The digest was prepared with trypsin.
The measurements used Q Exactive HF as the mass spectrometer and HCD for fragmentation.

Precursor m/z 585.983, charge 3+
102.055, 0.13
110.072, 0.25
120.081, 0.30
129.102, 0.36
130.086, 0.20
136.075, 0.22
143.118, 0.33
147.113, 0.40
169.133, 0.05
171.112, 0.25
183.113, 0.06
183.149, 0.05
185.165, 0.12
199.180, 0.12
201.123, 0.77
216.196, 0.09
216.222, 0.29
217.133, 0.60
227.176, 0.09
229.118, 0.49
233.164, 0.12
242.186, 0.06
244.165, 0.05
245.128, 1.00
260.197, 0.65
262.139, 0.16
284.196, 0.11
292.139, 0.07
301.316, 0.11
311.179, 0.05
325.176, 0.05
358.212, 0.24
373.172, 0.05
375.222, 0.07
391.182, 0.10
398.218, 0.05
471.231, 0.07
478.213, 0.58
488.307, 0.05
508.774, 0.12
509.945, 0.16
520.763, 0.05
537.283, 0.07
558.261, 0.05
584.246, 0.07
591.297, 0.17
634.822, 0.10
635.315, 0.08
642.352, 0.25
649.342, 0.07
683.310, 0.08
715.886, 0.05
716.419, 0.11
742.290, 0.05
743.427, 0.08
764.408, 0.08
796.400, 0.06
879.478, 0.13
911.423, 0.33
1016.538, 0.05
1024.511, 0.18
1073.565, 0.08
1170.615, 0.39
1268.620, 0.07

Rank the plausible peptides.
VEPFLPGHYEVLDLK
How sure: confident
Also possible: none close

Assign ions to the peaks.
E immonium (102.055) | H immonium (110.072) | F immonium (120.081) | y1-H2O (129.102) | y1-NH3 (130.086) | Y immonium (136.075) | y1 (147.113) | a2 (201.123) | int. PF-CO (217.133) | b2 (229.118) | y2-H2O (242.186) | int. PF (245.128) | y2 (260.197) | int. PGH (292.139) | int. PFL (358.212) | y3 (375.222) | y4 (488.307) | y8++ (508.774) | y13+++ (509.945) | b9++ (520.763) | y9++ (537.283) | int. PGHYE (584.246) | b11++ (634.822) | y11++ (642.352) | int. PFLPGH (649.342) | int. PGHYEV (683.310) | y12++ (715.886) | y6 (716.419) | y13++ (764.408) | y7 (879.478) | y8 (1016.538) | y9 (1073.565) | y10 (1170.615) | b11 (1268.620)